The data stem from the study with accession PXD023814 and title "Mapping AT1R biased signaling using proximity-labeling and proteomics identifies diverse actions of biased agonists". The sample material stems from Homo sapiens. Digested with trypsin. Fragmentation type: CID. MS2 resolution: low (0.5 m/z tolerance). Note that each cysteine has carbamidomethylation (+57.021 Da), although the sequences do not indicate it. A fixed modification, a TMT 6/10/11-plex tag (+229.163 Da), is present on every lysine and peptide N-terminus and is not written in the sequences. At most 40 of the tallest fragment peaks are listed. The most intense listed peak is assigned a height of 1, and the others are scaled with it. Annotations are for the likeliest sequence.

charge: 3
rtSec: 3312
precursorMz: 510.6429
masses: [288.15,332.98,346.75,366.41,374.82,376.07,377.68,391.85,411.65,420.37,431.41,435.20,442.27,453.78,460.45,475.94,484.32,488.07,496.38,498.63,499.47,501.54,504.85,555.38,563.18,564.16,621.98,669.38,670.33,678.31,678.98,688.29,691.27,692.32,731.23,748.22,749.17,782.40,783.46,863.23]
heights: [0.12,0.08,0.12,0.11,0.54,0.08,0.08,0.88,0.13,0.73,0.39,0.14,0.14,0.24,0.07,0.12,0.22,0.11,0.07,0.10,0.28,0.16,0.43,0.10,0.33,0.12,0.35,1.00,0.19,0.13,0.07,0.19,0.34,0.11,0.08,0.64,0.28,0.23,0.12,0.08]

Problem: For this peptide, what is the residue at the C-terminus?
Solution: R (arginine).

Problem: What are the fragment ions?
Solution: 288.15 is y2 +LR, 435.20 is y3 +M(ox), 563.18 is y4 +Q, 691.27 is y5 +Q, 748.22 is y6 +G, 374.82 is y6^2, 431.41 is y7^2 +I, 488.07 is y8^2 +N, 442.27 is b2 +VL, 555.38 is b3 +L, 669.38 is b4 +N, 782.40 is b5 +I, 391.85 is b5^2, 420.37 is b6^2 +G, 484.32 is b7^2 +Q, 621.98 is b9^2 +QM(ox), 678.31 is b10^2 +L, 731.23 is y6-17, 504.85 is prec-18^3, 564.16 is y4 M+1, 670.33 is b4 M+1, 692.32 is y5 M+1, 749.17 is y6 M+1, 783.46 is b5 M+1

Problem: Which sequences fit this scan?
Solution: VLLNIGQQM(ox)LR, probability 99%

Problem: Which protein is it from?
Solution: High affinity cationic amino acid transporter 1 (SLC7A1, P30825), residues 5 to 15.

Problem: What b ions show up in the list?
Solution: b2, b3, b4, b5, b6, b7, b9 and b10.